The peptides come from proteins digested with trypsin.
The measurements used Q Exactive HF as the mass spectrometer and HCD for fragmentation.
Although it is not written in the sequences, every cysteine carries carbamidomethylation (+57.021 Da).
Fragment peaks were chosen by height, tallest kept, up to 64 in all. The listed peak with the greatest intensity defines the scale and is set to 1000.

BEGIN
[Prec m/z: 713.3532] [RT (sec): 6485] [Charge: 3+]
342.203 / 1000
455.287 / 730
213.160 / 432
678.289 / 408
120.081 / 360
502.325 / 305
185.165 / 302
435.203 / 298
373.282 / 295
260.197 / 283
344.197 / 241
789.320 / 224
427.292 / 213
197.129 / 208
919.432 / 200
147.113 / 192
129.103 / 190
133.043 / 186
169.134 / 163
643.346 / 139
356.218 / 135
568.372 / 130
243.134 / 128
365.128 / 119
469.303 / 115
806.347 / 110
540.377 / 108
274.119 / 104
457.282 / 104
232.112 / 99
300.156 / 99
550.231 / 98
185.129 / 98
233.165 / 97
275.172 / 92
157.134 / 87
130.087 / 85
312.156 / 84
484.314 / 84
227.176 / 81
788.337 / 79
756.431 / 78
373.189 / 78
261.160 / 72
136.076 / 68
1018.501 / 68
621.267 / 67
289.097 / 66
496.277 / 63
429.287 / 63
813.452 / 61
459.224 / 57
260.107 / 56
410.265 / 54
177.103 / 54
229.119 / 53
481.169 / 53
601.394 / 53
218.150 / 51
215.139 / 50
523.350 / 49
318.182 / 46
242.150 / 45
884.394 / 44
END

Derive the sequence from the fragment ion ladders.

The neutral mass of the precursor (m/z 713.3532, 3+) is 2137.038 Da.

With water plus a proton (19.018) as the starting point, the y ladder from the C-terminus reads:
y1 147.113: +128.095 = K
y2 218.150: +71.037 = A
y3 275.172: +57.022 = G
y4 435.203: +160.031 = C(+57.02)
y5 550.231: +115.028 = D
y6 621.267: +71.036 = A
y7 678.289: +57.022 = G
y8 806.347: +128.058 = Q
y9 919.432: +113.085 = L/I
y10 1018.501: +99.069 = V
From the final y ion to the whole peptide (MH+): 1119.54 = a gap that this step does not resolve

b series, read from the N-terminus, beginning at a proton (1.007):
b2 185.129: +184.122 = a gap consistent with A + L/I
b3 300.156: +115.027 = D
b5 496.277: +196.121 = a gap consistent with P + V
b6 643.346: +147.069 = F
b7 756.431: +113.085 = L/I
b8 813.452: +57.021 = G

Across the two ladders, b 813.452 to the complement of y 1018.501: 307.10 = a gap consistent with C(+57.02) + F

That gives [184.122]D[196.121]FLG[307.10]VLQGADCGAK; these steps do not settle the rest. L stands for leucine or isoleucine, which have the same mass.

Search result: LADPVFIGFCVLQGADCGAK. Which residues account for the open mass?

LA accounts for the 184.122 gap (calc. 184.121).
PV accounts for the 196.121 gap (calc. 196.121).
FC[Carbamidomethyl] accounts for the 307.10 gap (calc. 307.099).
Peptide mass: 2137.034 Da (calculated).

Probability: 99%
Peak assignments: y7 678.29, imm F 120.08, y4 435.20, internal PVF 344.20, y8-NH3 789.32, y9 919.43, y1 147.11, y1-H2O 129.10, imm C(cam) 133.04, b6 643.35, internal GFC 365.13, y8 806.35, internal PVFI 457.28, b3 300.16, y5 550.23, b2 185.13, y3 275.17, a2 157.13, y1-NH3 130.09, internal DPV 312.16, y8-H2O 788.34, b7 756.43, internal CVL 373.19, y10 1018.50, y6 621.27, internal CGA 289.10, b5 496.28, b8 813.45, internal DPVF 459.22, y2 218.15, internal FIG 318.18